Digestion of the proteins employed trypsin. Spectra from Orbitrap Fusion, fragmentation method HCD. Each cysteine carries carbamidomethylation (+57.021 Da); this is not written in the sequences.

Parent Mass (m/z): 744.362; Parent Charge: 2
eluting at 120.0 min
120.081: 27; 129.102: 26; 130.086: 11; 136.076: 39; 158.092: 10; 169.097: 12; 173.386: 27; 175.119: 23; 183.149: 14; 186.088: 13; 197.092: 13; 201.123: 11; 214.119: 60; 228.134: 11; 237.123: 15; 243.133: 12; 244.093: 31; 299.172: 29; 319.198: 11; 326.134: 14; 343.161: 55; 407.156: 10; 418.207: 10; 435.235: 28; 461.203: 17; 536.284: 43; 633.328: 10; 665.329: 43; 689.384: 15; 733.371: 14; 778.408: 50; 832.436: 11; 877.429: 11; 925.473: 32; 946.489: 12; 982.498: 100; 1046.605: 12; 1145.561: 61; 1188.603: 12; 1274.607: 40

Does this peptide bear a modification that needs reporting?
None.

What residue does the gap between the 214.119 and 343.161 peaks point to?
The separation is 129.042, consistent with glutamate (E) at residue mass 129.043.

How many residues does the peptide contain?
The peptide is 12 residues long.

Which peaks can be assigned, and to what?
y1+ +R 175.119 | y3+ +PY 435.235 | y4+ +T 536.284 | y5+ +E 665.329 | y6+ +I 778.408 | y7+ +F 925.473 | y8+ +G 982.498 | y9+ +Y 1145.561 | y10+ +E 1274.607 | b2+ +VN 214.119 | b3+ +E 343.161 | y1-NH3+ 158.092 | y3-NH3+ 418.207 | b2-NH3+ 197.092 | b3-NH3+ 326.134 | int. IE 243.133 | int. NE 244.093 | int. NEY 407.156 | imm F 120.081 | imm Y 136.076

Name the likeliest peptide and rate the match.
VNEYGFIETPYR - 99%